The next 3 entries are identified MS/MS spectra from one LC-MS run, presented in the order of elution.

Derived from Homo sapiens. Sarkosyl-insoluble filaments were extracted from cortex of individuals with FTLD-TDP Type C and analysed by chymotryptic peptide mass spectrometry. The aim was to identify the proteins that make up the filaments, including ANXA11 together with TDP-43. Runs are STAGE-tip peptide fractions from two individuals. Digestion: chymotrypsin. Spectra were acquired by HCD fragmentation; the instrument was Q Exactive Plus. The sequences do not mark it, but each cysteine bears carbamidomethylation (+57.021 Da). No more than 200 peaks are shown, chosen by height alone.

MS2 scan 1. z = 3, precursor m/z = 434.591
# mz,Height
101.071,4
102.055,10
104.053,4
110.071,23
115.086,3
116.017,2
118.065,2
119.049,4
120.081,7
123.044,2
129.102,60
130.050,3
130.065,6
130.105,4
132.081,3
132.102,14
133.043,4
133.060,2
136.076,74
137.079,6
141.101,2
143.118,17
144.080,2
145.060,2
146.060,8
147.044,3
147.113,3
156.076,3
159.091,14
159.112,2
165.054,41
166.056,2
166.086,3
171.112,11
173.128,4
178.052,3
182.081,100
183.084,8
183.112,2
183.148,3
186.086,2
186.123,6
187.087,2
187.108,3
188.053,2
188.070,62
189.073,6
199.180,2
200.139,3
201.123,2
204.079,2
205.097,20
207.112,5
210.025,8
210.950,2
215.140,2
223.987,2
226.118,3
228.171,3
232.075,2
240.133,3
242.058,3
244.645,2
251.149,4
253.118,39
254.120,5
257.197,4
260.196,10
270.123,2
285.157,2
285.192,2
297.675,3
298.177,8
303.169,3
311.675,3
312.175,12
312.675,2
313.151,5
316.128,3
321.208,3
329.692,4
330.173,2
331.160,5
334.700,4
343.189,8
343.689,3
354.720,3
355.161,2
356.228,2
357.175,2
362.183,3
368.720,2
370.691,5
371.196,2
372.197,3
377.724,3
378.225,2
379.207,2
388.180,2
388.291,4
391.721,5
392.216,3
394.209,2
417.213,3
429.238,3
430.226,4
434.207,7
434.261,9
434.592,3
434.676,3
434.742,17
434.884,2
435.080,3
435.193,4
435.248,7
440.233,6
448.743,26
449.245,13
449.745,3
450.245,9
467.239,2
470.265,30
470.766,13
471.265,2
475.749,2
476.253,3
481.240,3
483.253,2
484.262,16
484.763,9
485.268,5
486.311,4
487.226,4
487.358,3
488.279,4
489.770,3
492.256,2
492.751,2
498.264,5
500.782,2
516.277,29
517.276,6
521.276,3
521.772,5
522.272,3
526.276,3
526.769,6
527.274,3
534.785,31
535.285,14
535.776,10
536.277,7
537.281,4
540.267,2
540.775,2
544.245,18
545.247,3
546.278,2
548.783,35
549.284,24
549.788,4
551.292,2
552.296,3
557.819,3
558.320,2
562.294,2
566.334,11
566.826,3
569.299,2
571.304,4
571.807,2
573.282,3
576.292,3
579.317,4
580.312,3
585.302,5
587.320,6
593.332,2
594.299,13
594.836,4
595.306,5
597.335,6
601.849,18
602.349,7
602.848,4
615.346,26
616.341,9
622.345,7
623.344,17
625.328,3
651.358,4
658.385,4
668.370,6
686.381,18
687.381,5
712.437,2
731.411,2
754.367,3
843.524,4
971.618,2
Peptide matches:
1) VACKNIEVKKL (prob. 90%)
Identified fragments:
102.06 → immonium E
132.10 → y1
133.04 → immonium C(cam)
143.12 → a2
171.11 → b2
260.20 → y2
388.29 → y3
434.59 → p^3+
486.31 → y8^2+
487.36 → y4
557.82 → y9-NH3^2+
558.32 → y9-NH3^2+ 13C
566.33 → y9^2+
573.28 → b5
593.33 → y10-NH3^2+
601.85 → y10^2+
602.35 → y10^2+ 13C
602.85 → y10^2+ 13C2
843.52 → y7
971.62 → y8

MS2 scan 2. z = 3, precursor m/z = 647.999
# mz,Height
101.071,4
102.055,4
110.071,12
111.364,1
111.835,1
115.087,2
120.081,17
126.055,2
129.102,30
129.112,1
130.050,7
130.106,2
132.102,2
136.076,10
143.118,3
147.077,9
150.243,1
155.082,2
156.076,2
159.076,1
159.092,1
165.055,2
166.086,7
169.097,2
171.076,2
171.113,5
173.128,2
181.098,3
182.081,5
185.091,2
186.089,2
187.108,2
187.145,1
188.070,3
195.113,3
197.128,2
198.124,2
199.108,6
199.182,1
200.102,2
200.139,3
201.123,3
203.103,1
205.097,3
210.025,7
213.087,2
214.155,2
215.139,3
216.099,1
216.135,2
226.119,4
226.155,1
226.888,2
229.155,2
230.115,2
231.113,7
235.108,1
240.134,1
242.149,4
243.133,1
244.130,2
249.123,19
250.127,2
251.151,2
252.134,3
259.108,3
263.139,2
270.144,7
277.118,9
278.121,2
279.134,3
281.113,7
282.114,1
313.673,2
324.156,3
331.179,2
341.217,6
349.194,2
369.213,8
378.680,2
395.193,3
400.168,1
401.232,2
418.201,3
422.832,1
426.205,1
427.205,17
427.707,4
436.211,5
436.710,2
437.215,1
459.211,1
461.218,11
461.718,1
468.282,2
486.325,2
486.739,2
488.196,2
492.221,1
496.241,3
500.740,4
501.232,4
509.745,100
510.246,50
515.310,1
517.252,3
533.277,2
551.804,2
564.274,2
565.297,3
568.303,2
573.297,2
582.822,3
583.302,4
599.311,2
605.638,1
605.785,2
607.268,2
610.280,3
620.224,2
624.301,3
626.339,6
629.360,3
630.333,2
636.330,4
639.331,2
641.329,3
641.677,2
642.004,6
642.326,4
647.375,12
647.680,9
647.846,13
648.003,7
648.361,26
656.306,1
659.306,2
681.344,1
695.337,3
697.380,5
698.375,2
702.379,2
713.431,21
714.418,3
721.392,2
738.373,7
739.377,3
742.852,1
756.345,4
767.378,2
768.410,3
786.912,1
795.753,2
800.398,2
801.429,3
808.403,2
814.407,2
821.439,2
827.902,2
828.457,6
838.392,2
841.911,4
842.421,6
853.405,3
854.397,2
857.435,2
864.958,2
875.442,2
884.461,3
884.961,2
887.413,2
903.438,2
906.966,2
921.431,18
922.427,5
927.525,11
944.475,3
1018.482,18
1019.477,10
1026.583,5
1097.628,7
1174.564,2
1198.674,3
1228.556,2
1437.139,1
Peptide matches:
1) RMLPQAATEDDIRGQLQ (prob. 90%)
Identified fragments:
101.07 → immonium Q
102.06 → immonium E
129.11 → a1
130.05 → y1-NH3
147.08 → y1
201.12 → b3^2+
242.15 → y2-H2O
243.13 → y2-NH3
313.67 → b5^2+
349.19 → b6^2+
401.23 → b3
605.79 → b11-H2O^2+
626.34 → b5
642.00 → p-H2O^3+
642.33 → p-NH3^3+
697.38 → b6
714.42 → y6
768.41 → b7
841.91 → b15^2+
944.48 → y8
1174.56 → y10
1228.56 → b11

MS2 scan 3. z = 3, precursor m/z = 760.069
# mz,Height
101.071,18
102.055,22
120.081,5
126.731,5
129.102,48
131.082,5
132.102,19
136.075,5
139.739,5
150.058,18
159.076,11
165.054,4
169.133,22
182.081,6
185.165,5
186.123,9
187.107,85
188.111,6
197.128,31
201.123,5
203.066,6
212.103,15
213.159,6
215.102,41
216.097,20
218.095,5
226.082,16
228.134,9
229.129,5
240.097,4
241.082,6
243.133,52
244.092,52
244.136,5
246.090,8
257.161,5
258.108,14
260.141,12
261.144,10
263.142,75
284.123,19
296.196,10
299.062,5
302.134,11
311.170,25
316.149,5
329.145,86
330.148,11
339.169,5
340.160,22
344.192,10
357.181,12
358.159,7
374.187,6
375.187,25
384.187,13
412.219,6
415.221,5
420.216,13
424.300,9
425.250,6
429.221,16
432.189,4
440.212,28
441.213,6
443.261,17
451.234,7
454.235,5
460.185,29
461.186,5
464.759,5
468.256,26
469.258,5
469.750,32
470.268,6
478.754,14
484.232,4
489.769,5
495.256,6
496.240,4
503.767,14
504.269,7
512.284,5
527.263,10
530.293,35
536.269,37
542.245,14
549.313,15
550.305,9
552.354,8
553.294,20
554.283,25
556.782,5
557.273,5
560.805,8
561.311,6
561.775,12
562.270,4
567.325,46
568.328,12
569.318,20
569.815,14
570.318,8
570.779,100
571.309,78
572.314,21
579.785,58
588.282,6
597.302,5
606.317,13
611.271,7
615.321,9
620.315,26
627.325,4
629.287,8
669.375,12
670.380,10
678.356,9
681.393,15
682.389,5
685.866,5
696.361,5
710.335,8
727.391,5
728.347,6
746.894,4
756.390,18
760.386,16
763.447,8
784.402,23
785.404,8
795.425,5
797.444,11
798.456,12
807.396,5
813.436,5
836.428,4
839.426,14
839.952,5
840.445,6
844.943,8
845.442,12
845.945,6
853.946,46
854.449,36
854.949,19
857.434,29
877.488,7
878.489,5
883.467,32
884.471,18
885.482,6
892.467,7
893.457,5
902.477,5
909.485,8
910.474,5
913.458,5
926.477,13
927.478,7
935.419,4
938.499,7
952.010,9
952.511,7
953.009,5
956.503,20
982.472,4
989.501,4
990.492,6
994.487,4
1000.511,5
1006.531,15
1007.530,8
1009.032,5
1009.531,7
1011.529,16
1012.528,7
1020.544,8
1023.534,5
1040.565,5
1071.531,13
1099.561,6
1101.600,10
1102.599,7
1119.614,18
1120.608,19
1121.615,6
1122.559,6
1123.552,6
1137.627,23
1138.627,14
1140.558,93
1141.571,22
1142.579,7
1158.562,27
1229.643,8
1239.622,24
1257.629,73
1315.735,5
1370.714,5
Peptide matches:
1) DVNMKPVVQEPNQKVPVNEL picked at isotope +1 (prob. 99%)
Identified fragments:
101.07 → immonium Q
102.06 → immonium E
132.10 → y1
169.13 → int. PV-CO
187.11 → a2
188.11 → a2 13C
197.13 → int. PV
212.10 → int. PN
215.10 → b2
216.10 → int. NE-CO
218.10 → int. NM-CO
226.08 → int. NE-H2O
228.13 → int. VQ
240.10 → int. QE-H2O
243.13 → y2-H2O
244.09 → int. NE
244.14 → y2-H2O 13C
246.09 → int. NM
257.16 → int. QK
258.11 → int. QE
260.14 → int. MK
296.20 → int. PVV
311.17 → int. PVN
329.15 → b3
330.15 → b3 13C
340.16 → int. PNQ
357.18 → y3-H2O
358.16 → y3-NH3
374.19 → int. NMK
375.19 → y3
384.19 → b7-NH3^2+
432.19 → a4
440.21 → int. PVNE
441.21 → int. PVNE 13C
460.19 → b4
461.19 → b4 13C
468.26 → int. PNQK
469.26 → int. PNQK 13C
470.27 → int. NQKV
553.29 → y5-H2O
554.28 → y5-NH3
560.81 → y10-NH3^2+
561.31 → y10-NH3^2+ 13C
562.27 → b10-NH3^2+
567.33 → int. PNQKV
568.33 → int. PNQKV 13C
569.32 → y10^2+
569.82 → y10^2+ 13C
570.32 → y10^2+ 13C2
571.31 → y5
572.31 → y5 13C
588.28 → b5
784.40 → b7
785.40 → b7 13C
844.94 → b15-H2O^2+
845.44 → b15-NH3^2+
845.95 → b15-NH3^2+ 13C
853.95 → b15^2+
854.45 → b15^2+ 13C
854.95 → b15^2+ 13C2
883.47 → b8
884.47 → b8 13C
885.48 → b8 13C2
893.46 → b16-H2O^2+
902.48 → b16^2+
952.01 → b17^2+
952.51 → b17^2+ 13C
953.01 → b17^2+ 13C2
1000.51 → b18-NH3^2+
1009.03 → b18^2+
1009.53 → b18^2+ 13C
1011.53 → b9
1012.53 → b9 13C
1023.53 → y9-NH3
1040.57 → y9
1119.61 → y10-H2O
1120.61 → y10-NH3
1121.62 → y10-NH3 13C
1122.56 → b10-H2O
1137.63 → y10
1138.63 → y10 13C
1140.56 → b10
1141.57 → b10 13C
1142.58 → b10 13C2